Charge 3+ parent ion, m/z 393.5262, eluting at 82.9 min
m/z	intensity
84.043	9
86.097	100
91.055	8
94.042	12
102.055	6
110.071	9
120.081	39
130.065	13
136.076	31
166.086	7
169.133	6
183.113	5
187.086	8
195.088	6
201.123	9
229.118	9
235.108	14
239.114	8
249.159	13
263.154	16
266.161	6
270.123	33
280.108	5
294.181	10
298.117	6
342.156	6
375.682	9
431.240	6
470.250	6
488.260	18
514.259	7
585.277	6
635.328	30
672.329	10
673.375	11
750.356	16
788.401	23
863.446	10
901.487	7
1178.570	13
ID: EWLDFGHKF (almost certain)
Mods: none
Error: +1.0 ppm
Bonds covered: 7 of 8
Source protein: Phosphatidylinositol-3,5-bisphosphate 3-phosphatase MTMR3 (MTMR3, Q13615)
Position in protein: 448-456
Taxon: Homo sapiens
Residues whose order the peaks leave open: E1-W2
Fragment annotation:
m/z 84.04: Imm-E-H2O
m/z 86.10: Imm-L/I
m/z 102.06: a1+
m/z 110.07: Imm-H
m/z 120.08: Imm-F
m/z 166.09: y1+
m/z 195.09: internal-GH
m/z 201.12: internal-LD-CO
m/z 229.12: internal-LD
m/z 266.16: internal-HK
m/z 294.18: y2+
m/z 298.12: b2-H2O+
m/z 342.16: internal-FGH
m/z 375.68: y6++
m/z 431.24: y3+
m/z 470.25: y4-H2O+
m/z 488.26: y4+
m/z 635.33: y5+
m/z 750.36: y6+
m/z 863.45: y7+

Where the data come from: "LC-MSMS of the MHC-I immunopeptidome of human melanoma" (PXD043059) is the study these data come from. The origin of the sample is Homo sapiens. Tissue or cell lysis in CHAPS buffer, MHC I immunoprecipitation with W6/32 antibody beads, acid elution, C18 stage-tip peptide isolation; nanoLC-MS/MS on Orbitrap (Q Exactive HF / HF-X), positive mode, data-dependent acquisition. The sample: extract: MHC class I immunoprecipitated peptides. The peptides were analyzed without enzymatic digestion.